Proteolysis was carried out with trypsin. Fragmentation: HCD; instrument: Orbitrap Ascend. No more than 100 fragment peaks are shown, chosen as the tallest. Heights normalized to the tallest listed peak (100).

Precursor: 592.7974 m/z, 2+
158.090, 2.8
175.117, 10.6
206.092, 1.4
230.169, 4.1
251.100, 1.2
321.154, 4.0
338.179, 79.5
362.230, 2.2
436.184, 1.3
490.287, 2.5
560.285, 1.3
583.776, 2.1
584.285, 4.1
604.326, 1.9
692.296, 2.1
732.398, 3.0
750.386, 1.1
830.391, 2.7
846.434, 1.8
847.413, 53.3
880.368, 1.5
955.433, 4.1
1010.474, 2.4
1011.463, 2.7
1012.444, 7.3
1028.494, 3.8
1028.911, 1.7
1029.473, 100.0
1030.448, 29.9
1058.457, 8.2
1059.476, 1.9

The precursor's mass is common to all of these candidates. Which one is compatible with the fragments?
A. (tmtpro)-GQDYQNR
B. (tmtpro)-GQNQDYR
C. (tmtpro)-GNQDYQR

B, peptide (tmtpro)-GQNQDYR. Matched b and y ion counts: 4 for A, 8 for B and 4 for C.

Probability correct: 0.99
Ions assigned: 158.090 (y1-NH3), 175.117 (y1), 321.154 (y2-NH3), 338.179 (y2), 362.230 (b1), 436.184 (y3-NH3), 490.287 (b2), 584.285 (parent-NH3^2+), 604.326 (b3), 732.398 (b4), 830.391 (b5-NH3), 847.413 (b5), 1010.474 (b6)